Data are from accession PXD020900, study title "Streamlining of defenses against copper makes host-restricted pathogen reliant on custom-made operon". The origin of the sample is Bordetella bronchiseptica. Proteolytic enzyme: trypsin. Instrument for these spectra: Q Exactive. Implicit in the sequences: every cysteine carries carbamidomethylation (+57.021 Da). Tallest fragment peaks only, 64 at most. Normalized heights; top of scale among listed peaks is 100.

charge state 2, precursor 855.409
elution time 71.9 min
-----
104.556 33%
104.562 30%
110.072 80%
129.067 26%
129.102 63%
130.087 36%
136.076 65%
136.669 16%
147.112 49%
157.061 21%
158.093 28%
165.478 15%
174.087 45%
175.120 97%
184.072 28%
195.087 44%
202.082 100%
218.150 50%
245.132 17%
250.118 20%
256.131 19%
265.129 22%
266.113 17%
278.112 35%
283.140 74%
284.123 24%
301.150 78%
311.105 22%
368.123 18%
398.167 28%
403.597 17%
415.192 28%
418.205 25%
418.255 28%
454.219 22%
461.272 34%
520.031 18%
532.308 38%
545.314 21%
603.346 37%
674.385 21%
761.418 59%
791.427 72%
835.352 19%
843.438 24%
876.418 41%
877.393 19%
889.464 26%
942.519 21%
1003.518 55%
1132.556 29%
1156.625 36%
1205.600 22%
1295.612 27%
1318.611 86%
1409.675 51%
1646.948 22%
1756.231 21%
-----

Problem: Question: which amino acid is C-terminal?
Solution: It is lysine (K).

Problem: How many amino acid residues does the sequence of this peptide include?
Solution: Peptide length = 17 residues.

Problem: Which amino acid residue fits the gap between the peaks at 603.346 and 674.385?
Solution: The residue mass of alanine (A) is 71.037, which matches the gap of 71.039.

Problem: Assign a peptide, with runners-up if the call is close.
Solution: NSVNYENQSAAAGSVAK - 99%

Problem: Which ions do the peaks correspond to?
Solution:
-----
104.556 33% [?]
104.562 30% [?]
110.072 80% [?]
129.067 26% [internal-AG]
129.102 63% [y1-H2O]
130.087 36% [y1-NH3]
136.076 65% [imm(Y)]
136.669 16% [?]
147.112 49% [y1]
157.061 21% [?]
158.093 28% [?]
165.478 15% [?]
174.087 45% [a2]
175.120 97% [?]
184.072 28% [b2-H2O]
195.087 44% [?]
202.082 100% [b2]
218.150 50% [y2]
245.132 17% [?]
250.118 20% [internal-NY-CO]
256.131 19% [?]
265.129 22% [?]
266.113 17% [?]
278.112 35% [internal-NY]
283.140 74% [b3-H2O]
284.123 24% [b3-NH3]
301.150 78% [b3]
311.105 22% [?]
368.123 18% [?]
398.167 28% [b4-NH3]
403.597 17% [?]
415.192 28% [b4]
418.205 25% [?]
418.255 28% [?]
454.219 22% [?]
461.272 34% [y5]
520.031 18% [?]
532.308 38% [y6]
545.314 21% [?]
603.346 37% [y7]
674.385 21% [y8]
761.418 59% [y9]
791.427 72% [?]
835.352 19% [?]
843.438 24% [?]
876.418 41% [?]
877.393 19% [?]
889.464 26% [y10]
942.519 21% [?]
1003.518 55% [y11]
1132.556 29% [y12]
1156.625 36% [?]
1205.600 22% [?]
1295.612 27% [y13]
1318.611 86% [?]
1409.675 51% [y14]
1646.948 22% [?]
1756.231 21% [?]
-----

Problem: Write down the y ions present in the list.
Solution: y1, y2, y5, y6, y7, y8, y9, y10, y11, y12, y13 and y14.